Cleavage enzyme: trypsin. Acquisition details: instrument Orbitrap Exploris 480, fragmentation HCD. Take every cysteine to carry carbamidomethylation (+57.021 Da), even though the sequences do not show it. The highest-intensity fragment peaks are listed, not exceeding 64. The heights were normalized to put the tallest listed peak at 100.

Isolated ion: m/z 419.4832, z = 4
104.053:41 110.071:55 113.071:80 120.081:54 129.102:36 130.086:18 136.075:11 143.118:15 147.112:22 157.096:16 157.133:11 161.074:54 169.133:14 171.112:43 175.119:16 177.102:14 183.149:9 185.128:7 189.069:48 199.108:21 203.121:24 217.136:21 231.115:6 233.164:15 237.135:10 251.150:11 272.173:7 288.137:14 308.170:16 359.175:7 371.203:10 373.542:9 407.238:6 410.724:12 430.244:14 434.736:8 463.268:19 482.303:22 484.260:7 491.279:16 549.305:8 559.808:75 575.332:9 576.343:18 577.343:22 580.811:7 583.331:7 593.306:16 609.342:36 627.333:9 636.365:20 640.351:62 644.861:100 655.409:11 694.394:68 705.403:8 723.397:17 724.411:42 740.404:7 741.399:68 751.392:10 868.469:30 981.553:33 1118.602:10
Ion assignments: imm. M at 104.053; imm. H at 110.071; imm. F at 120.081; a2 at 129.102; y1-NH3 at 130.086; imm. Y at 136.075; int VA-CO at 143.118; y1 at 147.112; b2 at 157.096; int GM-CO at 161.074; int VA at 171.112; int GM at 189.069; int MV-CO at 203.121; int MV at 231.115; int VH at 237.135; int HL at 251.150; b3 at 288.137; int AVH at 308.170; int GMVA at 359.175; y9^3 at 373.542; int VAVH at 407.238; y11^3 at 430.244; y7^2 at 434.736; y12^3 at 463.268; y8^2 at 491.279; y5 at 549.305; y9^2 at 559.808; y10^2 at 609.342; y11^2 at 644.861; y12^2 at 694.394; y6 at 705.403; y7 at 868.469; y8 at 981.553; y9 at 1118.602
Leading candidate: VGMVAVHLYRPFSAK (0.99)
Mods: none
Formula: C78H123N21O18S
Calculated mass: 1673.9076 Da
Error: -2.3 ppm
Matched intensity: 61%